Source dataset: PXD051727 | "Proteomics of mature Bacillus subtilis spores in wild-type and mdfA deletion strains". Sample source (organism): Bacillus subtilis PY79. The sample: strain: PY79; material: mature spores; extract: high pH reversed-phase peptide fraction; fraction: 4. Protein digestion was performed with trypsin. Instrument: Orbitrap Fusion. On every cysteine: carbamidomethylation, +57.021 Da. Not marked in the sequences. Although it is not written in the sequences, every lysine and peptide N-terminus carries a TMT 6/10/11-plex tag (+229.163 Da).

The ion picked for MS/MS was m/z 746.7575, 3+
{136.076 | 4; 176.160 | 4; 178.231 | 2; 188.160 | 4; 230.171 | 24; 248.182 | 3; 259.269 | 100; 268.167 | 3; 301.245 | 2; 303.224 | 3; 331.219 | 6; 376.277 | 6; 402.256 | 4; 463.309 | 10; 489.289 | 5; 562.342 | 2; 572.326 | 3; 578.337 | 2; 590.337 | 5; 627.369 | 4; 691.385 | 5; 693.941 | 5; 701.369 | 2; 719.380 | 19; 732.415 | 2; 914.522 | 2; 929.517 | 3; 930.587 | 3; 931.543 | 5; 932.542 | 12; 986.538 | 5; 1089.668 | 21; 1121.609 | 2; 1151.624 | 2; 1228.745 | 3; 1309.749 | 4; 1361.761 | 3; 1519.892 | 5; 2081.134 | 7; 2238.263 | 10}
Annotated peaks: [(376.277, "y(1)"), (463.309, "y(2)"), (578.337, "y(3)"), (1089.668, "y(6)"), (1309.749, "y(8)"), (1519.892, "y(10)"), (331.219, "b(1)"), (402.256, "b(2)"), (489.289, "b(3)"), (590.337, "b(4)"), (719.380, "b(5)"), (929.517, "b(7)"), (986.538, "b(8)"), (572.326, "b(4)-H2O"), (701.369, "b(5)-H2O"), (303.224, "a(1)"), (562.342, "a(4)"), (691.385, "a(5)"), (2238.263, "prec"), (268.167, "internal PLG"), (627.369, "internal PGKD"), (136.076, "Y immonium"), (230.171, "intact tag")]
Putative peptide: TASTEPLGYPGKDSK
Confidence: secure
Alternative assignments: none close
Mods: only the fixed ones
Formula: C91[13C]12H167N20[15N]3O31
Calculated mass: 2237.2512 Da
Error: -0.2 ppm
Matched intensity: 49%
Bond coverage: 11 of 14
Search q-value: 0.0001
Observed mass: 2237.251 Da
Stretches of unproven order: P6-L7, P10-K12